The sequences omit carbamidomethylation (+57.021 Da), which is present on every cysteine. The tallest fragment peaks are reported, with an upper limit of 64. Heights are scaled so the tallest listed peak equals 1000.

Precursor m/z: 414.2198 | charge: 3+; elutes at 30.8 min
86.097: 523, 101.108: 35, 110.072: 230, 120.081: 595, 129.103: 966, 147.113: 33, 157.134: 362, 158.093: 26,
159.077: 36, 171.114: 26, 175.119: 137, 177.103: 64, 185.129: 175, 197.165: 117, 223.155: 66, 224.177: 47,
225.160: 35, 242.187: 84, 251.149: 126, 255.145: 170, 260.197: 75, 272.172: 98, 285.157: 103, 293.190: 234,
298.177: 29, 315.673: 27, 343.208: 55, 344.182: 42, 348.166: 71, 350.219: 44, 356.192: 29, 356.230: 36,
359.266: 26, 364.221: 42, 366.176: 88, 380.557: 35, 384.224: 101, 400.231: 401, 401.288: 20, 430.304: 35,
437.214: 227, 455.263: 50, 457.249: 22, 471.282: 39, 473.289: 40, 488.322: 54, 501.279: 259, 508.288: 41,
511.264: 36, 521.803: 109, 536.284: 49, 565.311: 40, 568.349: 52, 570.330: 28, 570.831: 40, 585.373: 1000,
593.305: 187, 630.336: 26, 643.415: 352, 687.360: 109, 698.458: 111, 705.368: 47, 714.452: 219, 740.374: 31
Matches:
1) HLDAVGFTGAPR, confident, 99%
Modifications: none | Calculated monoisotopic mass: 1239.6360 Da | Precursor error: +1.2 ppm | Intensity explained: 43% | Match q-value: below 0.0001 | Stretches of unproven order: H1-L2
Fragment matches:
86.097: 523 (immonium L/I), 101.108: 35 (?), 110.072: 230 (immonium H), 120.081: 595 (immonium F), 129.103: 966 (?), 147.113: 33 (?), 157.134: 362 (?), 158.093: 26 (y1-NH3),
159.077: 36 (internal TG), 171.114: 26 (internal AV), 175.119: 137 (y1), 177.103: 64 (?), 185.129: 175 (?), 197.165: 117 (?), 223.155: 66 (a2), 224.177: 47 (?),
225.160: 35 (?), 242.187: 84 (?), 251.149: 126 (b2), 255.145: 170 (y2-NH3), 260.197: 75 (?), 272.172: 98 (y2), 285.157: 103 (?), 293.190: 234 (?),
298.177: 29 (?), 315.673: 27 (y6-H2O^2), 343.208: 55 (y3), 344.182: 42 (y7-H2O^2), 348.166: 71 (b3-H2O), 350.219: 44 (?), 356.192: 29 (?), 356.230: 36 (?),
359.266: 26 (?), 364.221: 42 (?), 366.176: 88 (b3), 380.557: 35 (?), 384.224: 101 (?), 400.231: 401 (y4), 401.288: 20 (?), 430.304: 35 (?),
437.214: 227 (b4), 455.263: 50 (?), 457.249: 22 (?), 471.282: 39 (?), 473.289: 40 (?), 488.322: 54 (?), 501.279: 259 (y5), 508.288: 41 (a5),
511.264: 36 (?), 521.803: 109 (?), 536.284: 49 (b5), 565.311: 40 (a6), 568.349: 52 (?), 570.330: 28 (?), 570.831: 40 (?), 585.373: 1000 (?),
593.305: 187 (b6), 630.336: 26 (y6-H2O), 643.415: 352 (?), 687.360: 109 (y7-H2O), 698.458: 111 (?), 705.368: 47 (y7), 714.452: 219 (?), 740.374: 31 (b7)
Likely co-fragmented peptide: LAGGVAVIK/2 at m/z 414.27, with 147.113 y1, 185.129 b2, 260.197 y2, 359.266 y3, 430.304 y4, 568.349 b7, 643.415 y7, 714.452 y8

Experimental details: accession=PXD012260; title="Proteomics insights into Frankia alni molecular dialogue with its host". Sample from Frankia alni ACN14a. The proteins were cleaved with trypsin. Tandem mass spectra were obtained on Q Exactive.